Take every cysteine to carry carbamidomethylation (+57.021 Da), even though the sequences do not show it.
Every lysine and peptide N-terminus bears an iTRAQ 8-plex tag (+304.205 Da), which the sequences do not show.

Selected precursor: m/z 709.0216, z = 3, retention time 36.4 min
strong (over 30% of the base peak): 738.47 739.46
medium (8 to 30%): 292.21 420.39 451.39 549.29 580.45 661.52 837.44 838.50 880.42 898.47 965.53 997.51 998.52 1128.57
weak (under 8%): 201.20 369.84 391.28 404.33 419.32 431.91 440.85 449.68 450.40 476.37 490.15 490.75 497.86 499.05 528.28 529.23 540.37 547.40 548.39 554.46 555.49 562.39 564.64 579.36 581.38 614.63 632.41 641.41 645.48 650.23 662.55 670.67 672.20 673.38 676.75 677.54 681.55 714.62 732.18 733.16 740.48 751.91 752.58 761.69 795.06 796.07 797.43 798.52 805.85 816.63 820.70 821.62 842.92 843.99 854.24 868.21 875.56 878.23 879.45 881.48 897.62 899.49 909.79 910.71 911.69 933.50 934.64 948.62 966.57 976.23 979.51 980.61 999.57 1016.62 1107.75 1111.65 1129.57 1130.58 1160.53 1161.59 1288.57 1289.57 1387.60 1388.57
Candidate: DETM[+15.9949]TVYQVPIHSER
Chance of being right: 99%
Formula: C84[13C]7H145N24[15N]O31S | Monoisotopic mass: 2124.0464 Da | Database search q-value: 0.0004 | Protein: Zinc phosphodiesterase ELAC protein 2 (Elac2, Q8CGS5)
Interpreted peaks:
m/z 391.28: y3
m/z 528.28: y4
m/z 641.41: y5
m/z 837.44: y7
m/z 419.32: y7 2+
m/z 965.53: y8
m/z 1128.57: y9
m/z 420.39: b1
m/z 549.29: b2
m/z 797.43: b4
m/z 898.47: b5
m/z 997.51: b6
m/z 1160.53: b7
m/z 1288.57: b8
m/z 1387.60: b9
m/z 880.42: b5-H2O
m/z 979.51: b6-H2O
m/z 738.47: y6 or y12 2+
m/z 529.23: y4 isotope
m/z 798.52: b4 isotope
m/z 838.50: y7 isotope
m/z 881.48: b5-H2O isotope
m/z 899.49: b5 isotope
m/z 966.57: y8 isotope
m/z 980.61: b6-H2O isotope
m/z 998.52: b6 isotope
m/z 1129.57: y9 isotope
m/z 1161.59: b7 isotope
m/z 1289.57: b8 isotope
m/z 1388.57: b9 isotope

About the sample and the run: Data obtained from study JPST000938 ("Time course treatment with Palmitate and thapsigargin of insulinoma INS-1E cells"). In terms of species, the sample is from Rattus rattus. Sample conditions: material: INS-1E insulinoma cells; strain: INS-1E. Proteolytic enzyme: trypsin. These are CID spectra acquired on LTQ Orbitrap Velos. The fragment scans are low resolution (about ±0.5 m/z).